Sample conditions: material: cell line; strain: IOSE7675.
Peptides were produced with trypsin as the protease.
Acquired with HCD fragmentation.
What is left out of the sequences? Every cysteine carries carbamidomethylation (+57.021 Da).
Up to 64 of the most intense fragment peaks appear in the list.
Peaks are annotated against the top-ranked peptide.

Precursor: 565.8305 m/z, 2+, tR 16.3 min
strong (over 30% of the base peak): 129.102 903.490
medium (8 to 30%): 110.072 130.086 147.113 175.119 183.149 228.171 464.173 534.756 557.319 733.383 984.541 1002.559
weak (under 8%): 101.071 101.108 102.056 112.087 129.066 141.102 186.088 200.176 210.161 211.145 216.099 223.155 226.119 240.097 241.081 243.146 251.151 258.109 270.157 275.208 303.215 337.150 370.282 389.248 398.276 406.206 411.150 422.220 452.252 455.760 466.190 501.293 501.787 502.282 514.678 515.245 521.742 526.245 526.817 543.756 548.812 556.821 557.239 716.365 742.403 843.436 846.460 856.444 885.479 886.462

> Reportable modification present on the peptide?
No, there is none to report.

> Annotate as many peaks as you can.
147.113 y1 +K, 275.208 y2 +K, 389.248 y3 +N, 733.383 y6 +SQE, 846.460 y7 +I, 903.490 y8 +G, 452.252 y8^2, 1002.559 y9 +V, 501.787 y9^2, 228.171 b2 +KV, 398.276 b4 +GI, 742.403 b7 +SQE, 856.444 b8 +N, 984.541 b9 +K, 129.102 y1-H2O, 130.086 y1-NH3, 716.365 y6-NH3, 885.479 y8-H2O, 886.462 y8-NH3, 210.161 b2-H2O, 211.145 b2-NH3, 101.108 a1, 200.176 a2, 370.282 a4, 556.821 prec-H2O^2, 557.319 prec-NH3^2, 216.099 int(SQ), 240.097 int(QE-H2O), 243.146 int(NK), 258.109 int(QE), 101.071 immonium Q, 102.056 immonium E

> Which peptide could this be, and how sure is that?
KVGISQENKK
Posterior probability: 99%

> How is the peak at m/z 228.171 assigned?
m/z 228.171: b2, the first 2 residues (KV), charge 1+.

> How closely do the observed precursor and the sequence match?
The calculated value is m/z 565.8300, and the resulting error is +0.8 ppm.

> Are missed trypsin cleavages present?
The enzyme failed to cut after K1 and K9, giving a count of 2.